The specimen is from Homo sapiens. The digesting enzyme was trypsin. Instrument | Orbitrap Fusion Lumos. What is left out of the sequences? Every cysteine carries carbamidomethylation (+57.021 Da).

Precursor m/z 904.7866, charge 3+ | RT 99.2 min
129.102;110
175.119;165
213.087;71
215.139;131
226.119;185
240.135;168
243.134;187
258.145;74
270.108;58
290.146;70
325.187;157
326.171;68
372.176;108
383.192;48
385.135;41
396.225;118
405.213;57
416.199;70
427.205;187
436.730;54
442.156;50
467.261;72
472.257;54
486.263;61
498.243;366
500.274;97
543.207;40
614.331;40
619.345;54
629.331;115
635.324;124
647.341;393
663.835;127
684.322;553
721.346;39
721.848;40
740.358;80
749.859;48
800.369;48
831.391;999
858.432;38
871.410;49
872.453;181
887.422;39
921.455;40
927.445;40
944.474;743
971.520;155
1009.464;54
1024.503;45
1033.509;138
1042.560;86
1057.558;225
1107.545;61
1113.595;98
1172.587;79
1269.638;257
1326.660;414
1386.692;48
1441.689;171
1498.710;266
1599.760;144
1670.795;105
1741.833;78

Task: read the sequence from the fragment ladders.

The precursor ion at m/z 904.7866 carries charge 3+, so its neutral mass is 2711.338 Da.

Reading the y ions from the C-terminus, with water plus a proton (19.018) as the start:
y1 175.119: +156.101 = R
y2 290.146: +115.027 = D
y3 427.205: +137.059 = H
y4 498.243: +71.038 = A
y5 684.322: +186.079 = W
y6 831.391: +147.069 = F
y7 944.474: +113.083 = L/I
y8 1057.558: +113.084 = L/I
y9 1172.587: +115.029 = D
y10 1269.638: +97.051 = P
y11 1326.660: +57.022 = G
y12 1441.689: +115.029 = D
y13 1498.710: +57.021 = G
y14 1599.760: +101.050 = T
y15 1670.795: +71.035 = A
y16 1741.833: +71.038 = A
The whole peptide (MH+) lies 970.51 above the last y ion, matching an open gap

b fragments, read from the N-terminus, starting with one proton (1.007):
b2 243.134: +242.127 = possibly E + L/I, or K + N (order not shown)
b3 372.176: +129.042 = E
b4 500.274: +128.098 = K
b5 647.341: +147.067 = F
b7 872.453: +225.112 = possibly P + Q (order not shown)
b8 971.520: +99.067 = V
b9 1042.560: +71.040 = A
b10 1113.595: +71.035 = A
b(n) 1386.692: +273.097 = possibly C(+57.02) + L/I, or S + W (order not shown)

These steps get as far as {242.127}EKF{225.112}VAATGDGPDLLFWAHDR, leaving the gaps open. Mass does not tell L from I, so L stands for either.

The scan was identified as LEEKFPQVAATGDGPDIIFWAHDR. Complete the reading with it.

Gap 242.127 -> LE (242.127)
Gap 225.112 -> PQ (225.111)
Calculated mass 2711.334 Da; observed 2711.338 Da.

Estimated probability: 99%
Matched peaks: 831.391 -> y6; 944.474 -> y7; 684.322 -> y5; 1326.660 -> y11; 647.341 -> b5; 498.243 -> y4; 1498.710 -> y13; 1269.638 -> y10; 1057.558 -> y8; 427.205 -> y3; 243.134 -> b2; 226.119 -> PQ internal; 872.453 -> b7; 1441.689 -> y12; 240.135 -> EK-H2O internal; 175.119 -> y1; 325.187 -> PQV internal; 971.520 -> b8; 1599.760 -> y14; 1033.509 -> y19++; 215.139 -> a2; 663.835 -> y11++; 635.324 -> y10++; 396.225 -> PQVA internal; 629.331 -> b5-H2O; 372.176 -> b3; 1670.795 -> y15; 1113.595 -> b10; 500.274 -> b4; 1042.560 -> b9; 1172.587 -> y9; 1741.833 -> y16; 258.145 -> EK internal; 467.261 -> PQVAA internal; 213.087 -> PD internal; 416.199 -> y6++; 290.146 -> y2; 326.171 -> PDI internal; 486.263 -> b8++; 270.108 -> DGP internal; 405.213 -> EKF internal; 619.345 -> a5; 436.730 -> b7++; 472.257 -> FPQV internal; 749.859 -> y13++; 1386.692 -> b13; 383.192 -> GPDI internal; 1024.503 -> y19-H2O++; 385.135 -> DGPD internal; 721.848 -> y12++ iso1; 927.445 -> y7-NH3; 721.346 -> y12++